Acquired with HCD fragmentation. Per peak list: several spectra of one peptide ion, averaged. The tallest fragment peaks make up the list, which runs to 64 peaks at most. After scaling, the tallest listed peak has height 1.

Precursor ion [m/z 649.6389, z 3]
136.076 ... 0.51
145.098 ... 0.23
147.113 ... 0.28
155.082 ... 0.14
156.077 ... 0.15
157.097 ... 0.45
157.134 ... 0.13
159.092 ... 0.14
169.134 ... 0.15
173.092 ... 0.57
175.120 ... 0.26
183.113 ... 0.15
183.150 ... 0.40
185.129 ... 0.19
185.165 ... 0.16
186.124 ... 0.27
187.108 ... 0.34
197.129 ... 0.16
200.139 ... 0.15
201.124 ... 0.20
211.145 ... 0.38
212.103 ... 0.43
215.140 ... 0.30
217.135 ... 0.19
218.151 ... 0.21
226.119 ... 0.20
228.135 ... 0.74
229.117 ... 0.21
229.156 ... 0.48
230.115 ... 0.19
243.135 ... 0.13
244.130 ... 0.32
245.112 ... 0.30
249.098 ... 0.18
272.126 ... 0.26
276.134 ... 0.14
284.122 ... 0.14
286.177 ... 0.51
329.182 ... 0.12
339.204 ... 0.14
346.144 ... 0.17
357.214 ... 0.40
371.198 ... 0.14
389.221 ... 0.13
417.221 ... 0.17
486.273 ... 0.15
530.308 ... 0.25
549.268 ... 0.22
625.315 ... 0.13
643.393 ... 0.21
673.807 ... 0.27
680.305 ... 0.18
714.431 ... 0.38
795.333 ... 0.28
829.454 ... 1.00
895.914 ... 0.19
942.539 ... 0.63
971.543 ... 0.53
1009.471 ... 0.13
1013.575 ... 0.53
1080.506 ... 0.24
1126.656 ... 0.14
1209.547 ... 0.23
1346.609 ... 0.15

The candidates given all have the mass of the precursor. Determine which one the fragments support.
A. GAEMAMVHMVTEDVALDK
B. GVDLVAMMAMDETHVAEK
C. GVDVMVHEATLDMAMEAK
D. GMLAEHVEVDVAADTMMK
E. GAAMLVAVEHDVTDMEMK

C.

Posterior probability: 0.99
Fragment assignments: internal ATL = 286.177 | b2 = 157.097 | a3 = 244.130 | y7 = 795.333 | y1 = 147.113 | y12^2 = 673.807 | b3 = 272.126 | y10 = 1080.506 | y11 = 1209.547 | y5 = 549.268 | y2 = 218.151 | y2-17 = 201.124 | y16^2 = 895.914 | y6 = 680.305 | internal DVM = 346.144 | y12 = 1346.609 | y2-18 = 200.139 | b4 = 371.198 | y9 = 1009.471 | y3-18 = 329.182